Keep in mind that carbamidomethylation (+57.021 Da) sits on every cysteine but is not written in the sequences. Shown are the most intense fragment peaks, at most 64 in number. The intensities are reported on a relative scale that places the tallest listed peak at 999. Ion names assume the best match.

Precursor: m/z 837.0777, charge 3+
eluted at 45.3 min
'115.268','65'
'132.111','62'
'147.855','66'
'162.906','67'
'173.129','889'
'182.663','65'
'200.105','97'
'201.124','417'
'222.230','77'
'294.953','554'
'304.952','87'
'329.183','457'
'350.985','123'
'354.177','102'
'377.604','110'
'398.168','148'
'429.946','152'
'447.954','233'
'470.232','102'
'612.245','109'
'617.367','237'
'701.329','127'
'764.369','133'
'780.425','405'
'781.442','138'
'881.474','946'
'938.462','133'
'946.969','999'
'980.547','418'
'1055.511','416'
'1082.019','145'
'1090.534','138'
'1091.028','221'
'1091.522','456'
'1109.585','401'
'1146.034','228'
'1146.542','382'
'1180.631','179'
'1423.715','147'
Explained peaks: 617.37 [y5+] | 780.43 [y6+ +Y] | 881.47 [y7+ +T] | 980.55 [y8+ +V] | 1109.59 [y9+ +E] | 1180.63 [y10+ +A] | 1423.72 [y12+ +EN] | 946.97 [y16++] | 1090.53 [y19++ +ATD] | 201.12 [b2+ +TV] | 329.18 [b3+ +Q] | 938.46 [y16-NH3++] | 1082.02 [y19-NH3++] | 1146.03 [y20-NH3++] | 173.13 [a2+] | 200.11 [internal QA] | 1091.03 [y19++ isotope] | 1091.52 [y19++ 2nd isotope] | 1146.54 [y20-NH3++ isotope]
Potential peptides:
#1 TVQATDPDEKENAEVTYSLLER via the M+1 peak: 90%
Formula: C106H170N28O42; Calculated mass: 2507.2027 Da; Explained intensity: 71%; Backbone bonds with an ion: 10 of 21; Source protein: Protocadherin alpha-C2 (PCDHAC2, Q9Y5I4); Position in protein: 490-511; Organism: Homo sapiens; Neutral mass: 2508.211 Da (M+1 peak); Order taken from the database: T1-V2, A4-D6, P7-K10, E11-N12, S18-R22

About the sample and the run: This sample is of Homo sapiens origin. Fragmentation | HCD.